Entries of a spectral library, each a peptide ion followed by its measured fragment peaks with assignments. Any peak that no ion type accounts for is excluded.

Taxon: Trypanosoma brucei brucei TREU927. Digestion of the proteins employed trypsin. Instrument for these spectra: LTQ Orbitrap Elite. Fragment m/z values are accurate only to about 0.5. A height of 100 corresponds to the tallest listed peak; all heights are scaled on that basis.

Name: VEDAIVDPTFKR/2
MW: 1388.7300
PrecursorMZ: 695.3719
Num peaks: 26
229.16 4 b2+
316.21 4 a3+
344.15 15 b3+
387.27 6 a4+
415.19 20 b4+
416.25 5 b4+ isotope
500.33 11 a5+
510.28 5 b5-H2O+
524.00 16 y9++
528.31 20 b5+
529.41 4 b5+ isotope
581.48 44 y10++
627.45 10 b6+
631.49 12 y5-NH3+
648.39 100 y5+
649.40 34 y5+ isotope
686.62 29 precursor-H2O++
742.41 16 b7+
743.45 6 b7+ isotope
763.46 40 y6+
764.46 16 y6+ isotope
862.54 60 y7+
863.55 28 y7+ isotope
975.65 19 y8+
976.71 5 y8+ isotope
1161.67 4 y10+
Posterior probability: 99%

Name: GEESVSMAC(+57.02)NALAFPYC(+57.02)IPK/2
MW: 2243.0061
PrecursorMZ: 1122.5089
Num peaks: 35
357.21 3 y3+
517.31 5 y4+
702.43 3 b7-H2O+
773.43 4 b8-H2O+
777.43 100 y6+
778.49 29 y6+ isotope
924.47 64 y7+
925.55 33 y7+ isotope
995.56 38 y8+
996.62 12 y8+ isotope
1065.42 3 b10+
1108.62 12 y9+
1179.77 5 y10+
1180.82 3 y10+ isotope
1231.58 7 b12-H2O+
1249.72 10 b12+
1250.73 6 b12+ isotope
1293.84 9 y11+
1294.86 4 y11+ isotope
1302.64 9 b13-H2O+
1303.64 10 b13-NH3+
1320.62 12 b13+
1321.73 8 b13+ isotope
1449.70 25 b14-H2O+
1450.73 15 b14-H2O+ isotope
1453.69 17 y12+
1454.79 17 y12+ isotope
1467.73 17 b14+
1468.65 13 b14+ isotope
1524.80 14 y13+
1525.88 13 y13+ isotope
1655.91 5 y14+
1656.86 3 y14+ isotope
1742.87 8 y15+
1743.85 10 y15+ isotope
Posterior probability: 99%

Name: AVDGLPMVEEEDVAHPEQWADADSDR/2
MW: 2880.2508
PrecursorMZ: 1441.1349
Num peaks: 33
563.27 13 y5+
564.15 4 y5+ isotope
749.41 9 y7+
935.49 7 y8+
1046.40 4 y9-NH3+
1063.44 6 y9+
1099.56 3 y19++
1170.72 3 b11+
1192.46 6 y10+
1213.80 41 y21++
1267.63 5 b12-H2O+
1271.55 3 y11-H2O+
1285.57 10 b12+
1289.51 100 y11+
1290.51 54 y11+ isotope
1298.83 68 y23++
1408.62 7 y12-H2O+
1409.60 7 y12-NH3+
1426.65 28 y12+
1427.66 17 y12+ isotope
1497.67 23 y13+
1498.63 11 y13+ isotope
1564.76 10 a15+
1574.77 3 b15-H2O+
1575.74 3 b15-NH3+
1592.77 66 b15+
1593.74 17 b15+ isotope
1596.69 31 y14+
1597.80 15 y14+ isotope
1818.98 4 b17+
1823.75 3 y16-NH3+
1946.82 5 b18+
1948.00 3 b18+ isotope
Posterior probability: 99%

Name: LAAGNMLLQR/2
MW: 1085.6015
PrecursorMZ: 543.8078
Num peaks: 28
175.08 11 y1+
185.13 25 b2+
256.17 11 b3+
303.20 32 y2+
387.74 5 y6++
410.16 24 b5-NH3+
416.23 36 y3+
417.32 6 y3+ isotope
427.37 5 b5+
451.89 100 y8++
487.43 21 y9++
529.34 40 y4+
535.03 36 precursor-H2O++
558.34 5 b6+
654.34 24 b7-NH3+
655.32 12 b7-NH3+ isotope
660.38 23 y5+
661.42 7 y5+ isotope
671.38 7 b7+
767.50 10 b8-NH3+
774.49 13 y6+
775.44 6 y6+ isotope
784.43 6 b8+
831.41 28 y7+
832.50 10 y7+ isotope
902.50 60 y8+
903.49 20 y8+ isotope
912.47 8 b9+
Posterior probability: 99%